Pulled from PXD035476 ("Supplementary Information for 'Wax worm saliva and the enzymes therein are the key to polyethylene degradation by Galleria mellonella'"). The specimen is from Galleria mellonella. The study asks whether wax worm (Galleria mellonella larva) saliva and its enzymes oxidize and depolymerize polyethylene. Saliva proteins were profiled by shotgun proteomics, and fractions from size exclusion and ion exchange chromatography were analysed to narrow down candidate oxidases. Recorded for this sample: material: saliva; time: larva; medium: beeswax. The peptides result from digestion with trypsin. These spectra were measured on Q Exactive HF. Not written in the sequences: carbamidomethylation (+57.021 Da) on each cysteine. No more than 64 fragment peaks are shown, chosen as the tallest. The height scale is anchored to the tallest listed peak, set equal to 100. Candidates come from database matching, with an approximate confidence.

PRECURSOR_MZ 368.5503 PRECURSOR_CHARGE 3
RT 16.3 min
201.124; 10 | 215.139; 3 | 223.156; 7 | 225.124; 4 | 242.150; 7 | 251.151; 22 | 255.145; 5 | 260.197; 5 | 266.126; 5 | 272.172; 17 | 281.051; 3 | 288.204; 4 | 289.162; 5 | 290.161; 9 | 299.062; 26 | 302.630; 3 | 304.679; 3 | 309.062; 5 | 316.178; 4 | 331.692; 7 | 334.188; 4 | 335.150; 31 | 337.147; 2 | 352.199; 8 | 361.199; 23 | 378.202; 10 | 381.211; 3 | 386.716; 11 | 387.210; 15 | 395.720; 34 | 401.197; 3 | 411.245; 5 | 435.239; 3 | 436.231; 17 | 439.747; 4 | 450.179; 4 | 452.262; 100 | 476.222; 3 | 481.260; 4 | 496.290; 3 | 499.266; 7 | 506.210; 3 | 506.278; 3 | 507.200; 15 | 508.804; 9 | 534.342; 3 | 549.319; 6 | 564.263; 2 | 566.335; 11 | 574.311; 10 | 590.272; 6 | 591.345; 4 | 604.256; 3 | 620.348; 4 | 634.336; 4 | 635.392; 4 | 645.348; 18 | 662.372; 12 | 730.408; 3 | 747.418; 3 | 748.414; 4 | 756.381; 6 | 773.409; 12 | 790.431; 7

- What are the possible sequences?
  SLIQAYRPR
Match probability: 99%
Competing matches: none

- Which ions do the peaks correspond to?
  201.124 is b2, 242.150 is int IQ, 255.145 is y2-NH3, 272.172 is y2, 331.692 is y5^2+, 387.210 is y6-NH3^2+, 395.720 is y6^2+, 411.245 is y3-NH3, 452.262 is y7^2+, 508.804 is y8^2+, 574.311 is y4-NH3, 645.348 is y5-NH3, 662.372 is y5, 773.409 is y6-NH3, 790.431 is y6

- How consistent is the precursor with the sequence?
  The theoretical value, m/z 368.5489, yields a relative error of +3.9 ppm.

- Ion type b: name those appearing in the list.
  b2.

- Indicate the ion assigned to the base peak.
  It is y7^2+ at m/z 452.262: the last 7 residues (IQAYRPR), charge 2+.

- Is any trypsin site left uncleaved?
  Zero missed sites.